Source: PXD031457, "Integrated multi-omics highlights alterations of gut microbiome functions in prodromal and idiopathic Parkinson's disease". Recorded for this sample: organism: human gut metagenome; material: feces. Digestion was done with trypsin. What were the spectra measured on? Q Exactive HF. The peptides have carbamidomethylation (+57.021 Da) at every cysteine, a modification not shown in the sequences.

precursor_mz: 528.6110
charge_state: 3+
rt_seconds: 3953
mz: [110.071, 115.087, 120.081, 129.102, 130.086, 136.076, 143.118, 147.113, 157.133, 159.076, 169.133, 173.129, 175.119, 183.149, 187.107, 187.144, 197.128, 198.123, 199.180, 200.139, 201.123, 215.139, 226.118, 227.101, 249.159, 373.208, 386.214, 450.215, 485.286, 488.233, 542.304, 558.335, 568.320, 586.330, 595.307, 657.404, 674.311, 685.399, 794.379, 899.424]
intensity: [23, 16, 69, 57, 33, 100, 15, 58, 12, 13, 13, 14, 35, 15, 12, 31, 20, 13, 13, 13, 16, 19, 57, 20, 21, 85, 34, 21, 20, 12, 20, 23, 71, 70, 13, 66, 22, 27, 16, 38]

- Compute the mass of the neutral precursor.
  The calculation (m/z − 1.00728) × 3 returns 1582.811 Da.

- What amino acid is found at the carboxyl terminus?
  Residue: lysine (K).

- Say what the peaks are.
  147.11 = y1 +K, 373.21 = y3 +PE, 187.11 = y3++, 488.23 = y4 +D, 674.31 = y5 +W, 899.42 = y7 +PQ, 450.22 = y7++, 386.21 = b4, 485.29 = b5 +V, 586.33 = b6 +T, 685.40 = b7 +V, 129.10 = y1-H2O, 130.09 = y1-NH3, 568.32 = b6-H2O, 558.34 = a6, 657.40 = a7, 159.08 = internal GT, 169.13 = internal VP-CO, 173.13 = internal VT-CO, 197.13 = internal VP, 198.12 = internal PQ-CO, 201.12 = internal VT, 226.12 = internal PQ, 227.10 = internal PE

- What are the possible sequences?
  {"RGTAVTVPQWDPEK": 0.99}

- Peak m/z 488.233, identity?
  It is y4 at m/z 488.233: the last 4 residues (DPEK), charge 1+.

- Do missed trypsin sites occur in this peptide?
  n = 1; after R1.

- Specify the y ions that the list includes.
  y1, y3, y4, y5 and y7.